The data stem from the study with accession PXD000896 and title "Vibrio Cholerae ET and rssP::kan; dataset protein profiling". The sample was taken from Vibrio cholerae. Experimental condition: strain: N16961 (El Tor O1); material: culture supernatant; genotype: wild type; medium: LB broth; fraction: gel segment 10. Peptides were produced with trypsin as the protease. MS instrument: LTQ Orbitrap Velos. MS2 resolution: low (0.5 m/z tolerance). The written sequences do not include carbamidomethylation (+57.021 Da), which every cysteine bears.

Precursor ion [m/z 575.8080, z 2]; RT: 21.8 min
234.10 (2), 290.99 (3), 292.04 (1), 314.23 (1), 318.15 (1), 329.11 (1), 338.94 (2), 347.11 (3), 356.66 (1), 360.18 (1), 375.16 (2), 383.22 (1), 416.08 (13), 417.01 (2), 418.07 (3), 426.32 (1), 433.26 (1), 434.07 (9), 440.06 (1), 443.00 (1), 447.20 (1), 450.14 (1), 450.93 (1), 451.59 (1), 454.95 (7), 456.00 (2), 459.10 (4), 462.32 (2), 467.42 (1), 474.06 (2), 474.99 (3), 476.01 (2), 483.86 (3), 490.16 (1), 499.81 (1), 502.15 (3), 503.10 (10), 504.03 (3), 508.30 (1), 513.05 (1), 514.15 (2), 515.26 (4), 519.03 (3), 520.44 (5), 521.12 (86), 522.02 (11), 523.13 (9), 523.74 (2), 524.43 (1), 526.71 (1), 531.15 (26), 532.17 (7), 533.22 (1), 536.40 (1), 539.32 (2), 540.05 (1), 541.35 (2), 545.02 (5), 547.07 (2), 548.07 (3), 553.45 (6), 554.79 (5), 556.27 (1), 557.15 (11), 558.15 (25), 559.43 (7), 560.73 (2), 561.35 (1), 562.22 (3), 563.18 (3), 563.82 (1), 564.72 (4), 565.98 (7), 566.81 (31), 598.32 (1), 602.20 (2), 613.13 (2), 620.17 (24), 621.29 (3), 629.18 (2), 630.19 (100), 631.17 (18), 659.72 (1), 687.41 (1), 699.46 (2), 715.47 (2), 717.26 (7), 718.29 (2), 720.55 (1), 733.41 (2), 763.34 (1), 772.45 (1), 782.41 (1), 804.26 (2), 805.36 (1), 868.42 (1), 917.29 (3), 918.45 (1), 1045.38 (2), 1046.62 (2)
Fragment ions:
y4+: 434.07
y5+: 521.12
y6+: 620.17
y7+: 733.41
b4+: 418.07
b5+: 531.15
b6+: 630.19
b7+: 717.26
b9+: 917.29
b10+: 1045.38
y4-H2O+: 416.08
y5-H2O+: 503.10
parent-H2O++: 566.81
y4-H2O+ 13C: 417.01
y5+ 13C: 522.02
b5+ 13C: 532.17
y6+ 13C: 621.29
b6+ 13C: 631.17
b7+ 13C: 718.29
b9+ 13C: 918.45
Proposed peptides:
* FAQALVSSLQS | near certain, 99%
Theoretical neutral mass: 1149.6030 Da | Precursor mass error: -1.3 ppm | Intensity explained: 63% | Cleavages seen: 6 of 10 | Observed mass: 1149.601 Da